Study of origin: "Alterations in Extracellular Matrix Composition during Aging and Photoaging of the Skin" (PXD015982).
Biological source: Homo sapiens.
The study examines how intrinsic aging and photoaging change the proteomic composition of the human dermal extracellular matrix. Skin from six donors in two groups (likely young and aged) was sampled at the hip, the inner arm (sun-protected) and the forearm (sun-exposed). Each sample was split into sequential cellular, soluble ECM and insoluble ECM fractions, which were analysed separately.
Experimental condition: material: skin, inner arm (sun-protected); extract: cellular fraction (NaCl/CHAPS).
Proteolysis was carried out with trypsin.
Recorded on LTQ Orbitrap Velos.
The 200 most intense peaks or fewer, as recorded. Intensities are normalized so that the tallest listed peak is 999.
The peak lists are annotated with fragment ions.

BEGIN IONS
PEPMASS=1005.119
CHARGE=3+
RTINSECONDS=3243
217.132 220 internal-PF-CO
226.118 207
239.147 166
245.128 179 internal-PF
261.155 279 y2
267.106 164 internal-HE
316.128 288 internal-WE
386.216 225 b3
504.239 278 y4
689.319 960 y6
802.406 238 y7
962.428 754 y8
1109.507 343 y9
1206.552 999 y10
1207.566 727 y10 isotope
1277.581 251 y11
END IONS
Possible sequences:
  AKWETYFDHENTVDAPFC(cam)LNANENK (90%)
Elemental formula: C133H189N35O44S; Monoisotopic mass: 3012.3348 Da; Backbone bonds with an ion: 9 of 24; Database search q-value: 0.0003; Source protein: Serpin B12 (SERPINB12, Q96P63); Protein positions: 195-219; Taxon: Homo sapiens; Measured neutral mass: 3012.335 Da; Order taken from the database: A1-W3, E4-D14, N20-A21, N22-E23, N24-K25